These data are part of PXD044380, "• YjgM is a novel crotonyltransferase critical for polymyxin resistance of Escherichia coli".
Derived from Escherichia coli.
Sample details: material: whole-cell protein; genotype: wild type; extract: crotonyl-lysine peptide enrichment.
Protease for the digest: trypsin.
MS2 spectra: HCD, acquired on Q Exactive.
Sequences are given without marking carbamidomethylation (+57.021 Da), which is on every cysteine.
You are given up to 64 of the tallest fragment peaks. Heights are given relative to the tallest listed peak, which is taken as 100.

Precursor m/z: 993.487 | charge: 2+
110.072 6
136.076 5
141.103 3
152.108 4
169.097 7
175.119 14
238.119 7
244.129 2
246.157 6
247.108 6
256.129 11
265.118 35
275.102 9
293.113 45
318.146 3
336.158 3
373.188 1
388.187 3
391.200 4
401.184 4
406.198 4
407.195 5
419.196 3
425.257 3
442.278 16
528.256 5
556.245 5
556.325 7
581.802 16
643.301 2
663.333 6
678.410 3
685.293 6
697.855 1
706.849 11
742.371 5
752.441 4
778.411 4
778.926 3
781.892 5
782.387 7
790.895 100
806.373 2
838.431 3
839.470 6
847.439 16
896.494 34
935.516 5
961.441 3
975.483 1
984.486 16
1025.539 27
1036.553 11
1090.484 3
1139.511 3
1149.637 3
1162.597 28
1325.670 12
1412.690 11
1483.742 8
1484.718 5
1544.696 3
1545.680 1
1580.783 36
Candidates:
1. EYLPASYHEGSK[+68.0262]NPVAR (99%)
Modified residues: crotonylation on K12
Explained intensity: 86%
Precursor neutral mass: 1984.959 Da
Order taken from the database: E1-Y2, P14-V15
Peak identities:
m/z 790.895: y14^2+
m/z 293.113: b2
m/z 1580.783: y14
m/z 265.118: a2
m/z 896.494: y8
m/z 1162.597: y10
m/z 1025.539: y9
m/z 581.802: y10^2+
m/z 847.439: y15^2+
m/z 984.486: prec-18^2+
m/z 442.278: y4
m/z 175.119: y1
m/z 1325.670: y11
m/z 1412.690: y12
m/z 256.129: int. PAS
m/z 706.849: y12^2+
m/z 275.102: b2-18
m/z 1483.742: y13
m/z 556.325: y5
m/z 782.387: y14-17^2+
m/z 238.119: int. PAS-18
m/z 169.097: int. PA
m/z 685.293: int. PASYHE
m/z 110.072: immonium H
m/z 839.470: y7
m/z 663.333: y11^2+
m/z 246.157: y2
m/z 136.076: immonium Y
m/z 742.371: y13^2+
m/z 781.892: y14-18^2+
m/z 406.198: b3
m/z 752.441: y6
m/z 388.187: b3-18
m/z 1544.696: b13
m/z 961.441: b8
m/z 419.196: int. PASY
m/z 1090.484: b9
m/z 838.431: y15-18^2+
m/z 141.103: int. PA-28
m/z 806.373: b7-18